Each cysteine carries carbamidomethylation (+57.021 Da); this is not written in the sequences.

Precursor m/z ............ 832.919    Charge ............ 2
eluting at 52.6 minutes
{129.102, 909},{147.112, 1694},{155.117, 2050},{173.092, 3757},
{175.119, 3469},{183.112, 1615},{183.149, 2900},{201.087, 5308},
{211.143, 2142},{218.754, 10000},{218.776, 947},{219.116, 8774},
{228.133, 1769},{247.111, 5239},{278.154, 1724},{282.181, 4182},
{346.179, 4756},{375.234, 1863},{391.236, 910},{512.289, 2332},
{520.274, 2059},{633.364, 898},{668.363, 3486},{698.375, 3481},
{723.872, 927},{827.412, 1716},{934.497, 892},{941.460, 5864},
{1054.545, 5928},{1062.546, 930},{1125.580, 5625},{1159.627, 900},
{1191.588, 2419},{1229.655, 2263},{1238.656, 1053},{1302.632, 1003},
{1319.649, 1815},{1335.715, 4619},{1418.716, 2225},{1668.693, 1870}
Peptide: M(ox)VVQEQEATLEIMK (99%)
PTMs: oxidation on M1
Formula: C70H121N17O25S2
Monoisotopic mass: 1663.8161 Da
Matched intensity: 36%
Source protein: Titin (sls, Q9I7U4)
Measured neutral mass: 1663.823 Da
Order taken from the database: M1-V2, E7-T9
Matched peaks:
{129.102, 909} y1-H2O,{147.112, 1694} y1,{155.117, 2050} ?,{173.092, 3757} ?,
{175.119, 3469} ?,{183.112, 1615} b2-CH4SO,{183.149, 2900} ?,{201.087, 5308} ?,
{211.143, 2142} ?,{218.754, 10000} ?,{218.776, 947} ?,{219.116, 8774} a2,
{228.133, 1769} ?,{247.111, 5239} b2,{278.154, 1724} y2,{282.181, 4182} b3-CH4SO,
{346.179, 4756} b3,{375.234, 1863} ?,{391.236, 910} y3,{512.289, 2332} ?,
{520.274, 2059} y4,{633.364, 898} y5,{668.363, 3486} ?,{698.375, 3481} ?,
{723.872, 927} ?,{827.412, 1716} ?,{934.497, 892} y8,{941.460, 5864} ?,
{1054.545, 5928} ?,{1062.546, 930} y9,{1125.580, 5625} ?,{1159.627, 900} ?,
{1191.588, 2419} y10,{1229.655, 2263} ?,{1238.656, 1053} ?,{1302.632, 1003} y11-NH3,
{1319.649, 1815} y11,{1335.715, 4619} ?,{1418.716, 2225} y12,{1668.693, 1870} ?

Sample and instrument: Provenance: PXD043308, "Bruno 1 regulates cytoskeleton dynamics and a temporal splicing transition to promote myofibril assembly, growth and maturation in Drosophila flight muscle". The sample was taken from Drosophila melanogaster. Digestion enzyme: trypsin. The fragmentation method was HCD, and the measurements were made on Q Exactive HF.